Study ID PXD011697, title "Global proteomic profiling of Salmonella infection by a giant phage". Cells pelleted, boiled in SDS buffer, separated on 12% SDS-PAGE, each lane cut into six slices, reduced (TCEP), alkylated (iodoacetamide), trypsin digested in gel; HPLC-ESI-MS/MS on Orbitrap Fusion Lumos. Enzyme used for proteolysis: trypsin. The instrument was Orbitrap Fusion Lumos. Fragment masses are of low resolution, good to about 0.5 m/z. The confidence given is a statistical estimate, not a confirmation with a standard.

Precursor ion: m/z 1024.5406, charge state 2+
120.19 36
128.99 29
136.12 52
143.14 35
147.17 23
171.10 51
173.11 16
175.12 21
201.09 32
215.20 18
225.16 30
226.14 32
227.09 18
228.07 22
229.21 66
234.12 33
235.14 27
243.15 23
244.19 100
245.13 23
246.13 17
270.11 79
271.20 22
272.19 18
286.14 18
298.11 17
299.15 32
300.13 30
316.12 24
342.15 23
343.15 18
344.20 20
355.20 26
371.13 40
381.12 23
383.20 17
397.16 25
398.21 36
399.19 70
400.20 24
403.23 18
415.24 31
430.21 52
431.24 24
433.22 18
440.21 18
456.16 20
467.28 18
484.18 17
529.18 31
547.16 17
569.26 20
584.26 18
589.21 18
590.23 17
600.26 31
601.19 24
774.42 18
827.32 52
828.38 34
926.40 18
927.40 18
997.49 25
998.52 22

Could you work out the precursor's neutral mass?
The calculation (m/z − 1.00728) × 2 returns 2047.067 Da.

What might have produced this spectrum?
GLVEIGFDGYAVGGLAVGEPK
Confidence: secure

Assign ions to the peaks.
120.19 → Imm-F
128.99 → y1-H2O
136.12 → Imm-Y
143.14 → a2
147.17 → y1
171.10 → b2
226.14 → y2-H2O
244.19 → y2
270.11 → b3
355.20 → y3-H2O
381.12 → b4-H2O
399.19 → b4
400.20 → b4 13C
430.21 → y4
484.18 → a5
529.18 → y5
569.26 → b6
600.26 → y6
827.32 → y9
828.38 → y9 13C
926.40 → y10
997.49 → y11